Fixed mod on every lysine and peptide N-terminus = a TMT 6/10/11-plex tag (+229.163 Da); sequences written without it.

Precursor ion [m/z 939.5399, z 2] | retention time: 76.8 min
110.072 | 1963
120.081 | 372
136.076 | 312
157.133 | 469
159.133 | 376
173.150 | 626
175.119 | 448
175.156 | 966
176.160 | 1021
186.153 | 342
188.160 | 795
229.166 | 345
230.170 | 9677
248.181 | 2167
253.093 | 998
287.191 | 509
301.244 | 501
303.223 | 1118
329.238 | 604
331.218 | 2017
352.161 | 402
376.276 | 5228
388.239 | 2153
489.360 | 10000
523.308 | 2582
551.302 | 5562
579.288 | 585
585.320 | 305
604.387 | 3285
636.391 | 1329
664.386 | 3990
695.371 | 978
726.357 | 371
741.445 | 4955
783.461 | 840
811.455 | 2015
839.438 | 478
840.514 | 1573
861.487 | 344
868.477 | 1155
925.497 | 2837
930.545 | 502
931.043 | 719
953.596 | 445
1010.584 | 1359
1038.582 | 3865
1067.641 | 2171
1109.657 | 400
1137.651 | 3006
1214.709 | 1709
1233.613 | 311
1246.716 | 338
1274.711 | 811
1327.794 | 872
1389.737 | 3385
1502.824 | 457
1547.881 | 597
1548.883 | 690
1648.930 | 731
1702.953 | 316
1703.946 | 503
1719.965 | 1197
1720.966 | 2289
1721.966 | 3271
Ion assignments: 376.276 = y1; 489.360 = y2; 604.387 = y3; 741.445 = y4; 840.514 = y5; 953.596 = y6; 1067.641 = y8; 1214.709 = y9; 1327.794 = y10; 1547.881 = y12; 331.218 = b1; 388.239 = b2; 551.302 = b3; 664.386 = b4; 811.455 = b5; 868.477 = b6; 925.497 = b7; 1038.582 = b8; 1137.651 = b9; 1274.711 = b10; 1389.737 = b11; 695.371 = b11²⁺; 1502.824 = b12; 303.223 = a1; 523.308 = a3; 636.391 = a4; 783.461 = a5; 1010.584 = a8; 1109.657 = a9; 1246.716 = a10; 930.545 = p-H2O²⁺; 931.043 = p-NH3²⁺; 253.093 = int(HD); 352.161 = int(VHD); 110.072 = H immonium; 120.081 = F immonium; 136.076 = Y immonium; 230.170 = whole tag; 1548.883 = y12 isotope
Likeliest peptide: TGYLFGGLVHDIK
Conf.: near certain
PTMs: only the fixed ones; Molecular formula: C83[13C]8H142N18[15N]2O22; Calculated monoisotopic mass: 1877.0817 Da; Mass error: -8.7 ppm; Share of listed intensity explained: 81%; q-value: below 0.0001; Protein match: Anion exchange protein (SLC4A1, Q2Z1P9); Precursor neutral mass: 1877.065 Da

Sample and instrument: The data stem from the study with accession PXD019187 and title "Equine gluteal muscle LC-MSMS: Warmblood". This one is from Equus caballus. Sample details: strain: Warmblood; material: gluteus medius muscle; mixed groups: myofibrillar myopathy and control horses in one TMT10 set; extract: RIPA buffer protein extract, tryptic peptides. Proteins were proteolysed with trypsin. Instrument of acquisition: Q Exactive HF.